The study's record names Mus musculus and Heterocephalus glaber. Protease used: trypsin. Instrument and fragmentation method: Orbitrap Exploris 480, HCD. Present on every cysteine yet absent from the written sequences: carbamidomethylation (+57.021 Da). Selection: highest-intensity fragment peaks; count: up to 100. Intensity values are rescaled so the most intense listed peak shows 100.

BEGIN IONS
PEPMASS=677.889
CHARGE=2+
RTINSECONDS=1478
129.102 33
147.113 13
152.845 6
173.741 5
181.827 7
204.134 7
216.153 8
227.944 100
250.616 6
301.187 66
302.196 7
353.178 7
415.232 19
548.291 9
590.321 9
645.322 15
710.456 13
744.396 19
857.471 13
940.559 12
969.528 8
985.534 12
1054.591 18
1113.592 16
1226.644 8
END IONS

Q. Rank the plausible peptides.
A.
1. KLQQLVTENPGK, probability 99%

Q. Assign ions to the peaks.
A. 301.187: y3, 129.102: y1-H2O, 415.232: y4, 744.396: y7, 1054.591: b9, 1113.592: y10, 645.322: y6, 710.456: b6, 857.471: y8, 147.113: y1, 985.534: y9, 548.291: y10-H2O++, 204.134: y2

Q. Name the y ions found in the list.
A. y1, y2, y3, y4, y6, y7, y8, y9 and y10.

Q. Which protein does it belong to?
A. Nucleotidyltransferase MB21D2 (Mb21d2, Q8C525, Mus musculus), residues 394 to 405 (shared; other genes: 2).

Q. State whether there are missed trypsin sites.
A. After K1; 1 in total.